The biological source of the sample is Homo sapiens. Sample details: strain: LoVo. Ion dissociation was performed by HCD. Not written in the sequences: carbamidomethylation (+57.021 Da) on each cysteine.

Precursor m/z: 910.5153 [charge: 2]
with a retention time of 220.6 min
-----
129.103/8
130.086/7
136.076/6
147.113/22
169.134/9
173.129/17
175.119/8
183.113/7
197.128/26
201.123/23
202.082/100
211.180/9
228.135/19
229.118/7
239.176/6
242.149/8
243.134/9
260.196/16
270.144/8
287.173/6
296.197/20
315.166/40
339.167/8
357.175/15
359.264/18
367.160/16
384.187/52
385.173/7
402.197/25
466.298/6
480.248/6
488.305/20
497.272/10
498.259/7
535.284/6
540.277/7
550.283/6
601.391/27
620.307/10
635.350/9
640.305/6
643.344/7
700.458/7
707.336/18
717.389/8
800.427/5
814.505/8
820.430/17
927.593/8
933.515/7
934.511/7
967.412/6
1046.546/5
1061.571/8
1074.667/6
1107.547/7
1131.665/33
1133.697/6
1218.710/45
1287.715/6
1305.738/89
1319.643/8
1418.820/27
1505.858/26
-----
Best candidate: SNLSLSSGFLNVLEVLK
Estimated confidence: 99%
Mods: none; Chemical formula: C82H138N20O26; Calculated monoisotopic mass: 1819.0091 Da; Mass error: +3.8 ppm; Share of listed intensity explained: 70%; Bond coverage: 15 of 16; Protein: Guanine deaminase (GDA, Q9Y2T3); Precursor neutral mass: 1819.016 Da; Residues whose order the peaks leave open: S1-N2
Assigned peaks:
y_1-H2O: 129.103
y_1-NH3: 130.086
y_1: 147.113
internal LS-CO: 173.129
internal LS-H2O: 183.113
internal LS: 201.123
b_2: 202.082
internal NL: 228.135
internal EV: 229.118
internal LE: 243.134
y_2: 260.196
a_3: 287.173
b_3: 315.166
y_3: 359.264
b_4-H2O: 384.187
b_4-NH3: 385.173
b_4: 402.197
y_4: 488.305
b_5-H2O: 497.272
b_5-NH3: 498.259
y_5: 601.391
y_6: 700.458
y_7: 814.505
y_8: 927.593
y_9: 1074.667
y_10: 1131.665
y_11: 1218.710
y_12-H2O: 1287.715
y_12: 1305.738
y_13: 1418.820
y_14: 1505.858